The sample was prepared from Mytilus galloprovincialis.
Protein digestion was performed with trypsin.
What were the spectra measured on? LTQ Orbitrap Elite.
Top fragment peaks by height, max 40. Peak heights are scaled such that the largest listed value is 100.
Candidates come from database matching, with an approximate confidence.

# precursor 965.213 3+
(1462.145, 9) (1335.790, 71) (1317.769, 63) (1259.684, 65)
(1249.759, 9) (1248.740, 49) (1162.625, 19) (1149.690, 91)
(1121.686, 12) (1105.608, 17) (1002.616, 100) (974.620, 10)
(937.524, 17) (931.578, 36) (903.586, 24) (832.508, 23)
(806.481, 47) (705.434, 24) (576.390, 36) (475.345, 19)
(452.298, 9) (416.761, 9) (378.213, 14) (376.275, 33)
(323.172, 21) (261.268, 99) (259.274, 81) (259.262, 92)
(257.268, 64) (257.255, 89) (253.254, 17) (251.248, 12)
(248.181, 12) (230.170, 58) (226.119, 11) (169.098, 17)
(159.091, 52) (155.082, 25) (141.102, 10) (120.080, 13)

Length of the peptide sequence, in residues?
Residue count: 20.

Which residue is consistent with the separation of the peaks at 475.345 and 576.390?
The gap equals 101.045 and corresponds to threonine (T), which has a residue mass of 101.048.

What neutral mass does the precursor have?
Take the m/z, subtract 1.00728, multiply what remains by 3, and you get 2892.617 Da.

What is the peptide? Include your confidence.
1. (+229.16)-K(+229.16)MNVAFVSLWPGPAMTETVK(+229.16) | confident

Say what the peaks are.
mz,ion
120.080,imm F
141.102,int. PA-28
155.082,int. PG
159.091,imm W
169.098,int. PA
226.119,int. GPA
230.170,whole tag
323.172,int. PGPA
376.275,y1
416.761,b3^2+
475.345,y2
576.390,y3
705.434,y4
806.481,y5
832.508,b3
903.586,a4
931.578,b4
937.524,y6
974.620,a5
1002.616,b5
1105.608,y8
1121.686,a6
1149.690,b6
1162.625,y9
1248.740,b7
1259.684,y10
1317.769,b8-18
1335.790,b8

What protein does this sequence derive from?
Dehydrogenase/reductase SDR family member 1 (MGAL_10B080581, A0A8B6BVJ9), residues 192 to 211 (shared; other genes: 1).

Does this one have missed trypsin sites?
1, located after K1.